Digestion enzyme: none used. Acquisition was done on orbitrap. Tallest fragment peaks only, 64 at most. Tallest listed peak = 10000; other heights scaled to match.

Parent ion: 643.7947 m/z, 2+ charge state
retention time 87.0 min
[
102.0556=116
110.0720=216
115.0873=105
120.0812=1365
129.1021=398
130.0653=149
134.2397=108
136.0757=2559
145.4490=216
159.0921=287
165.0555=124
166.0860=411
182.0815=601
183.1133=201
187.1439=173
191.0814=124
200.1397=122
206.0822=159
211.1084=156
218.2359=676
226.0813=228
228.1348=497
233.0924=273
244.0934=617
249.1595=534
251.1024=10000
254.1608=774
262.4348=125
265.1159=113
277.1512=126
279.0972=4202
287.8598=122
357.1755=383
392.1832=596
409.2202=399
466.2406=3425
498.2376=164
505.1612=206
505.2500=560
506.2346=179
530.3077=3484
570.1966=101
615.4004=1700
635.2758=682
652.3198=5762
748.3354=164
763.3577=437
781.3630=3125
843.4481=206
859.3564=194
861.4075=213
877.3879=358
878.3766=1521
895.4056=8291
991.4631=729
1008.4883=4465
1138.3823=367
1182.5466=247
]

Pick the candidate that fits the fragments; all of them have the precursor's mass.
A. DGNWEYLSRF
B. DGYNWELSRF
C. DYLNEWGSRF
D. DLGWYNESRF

The answer is C.

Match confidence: very high
Marked peaks:
- a2, 251.10
- y7, 895.41
- y5, 652.32
- y8, 1008.49
- b2, 279.10
- y4, 466.24
- y6, 781.36
- Y immonium, 136.08
- b7, 878.38
- F immonium, 120.08
- y8-NH3, 991.46
- internal NE, 244.09
- b3, 392.18
- internal LN, 228.13
- y6-H2O, 763.36
- y1, 166.09
- y3, 409.22
- internal LNE, 357.18
- y7-H2O, 877.39
- W immonium, 159.09
- internal NE-H2O, 226.08
- internal LN-CO, 200.14
- E immonium, 102.06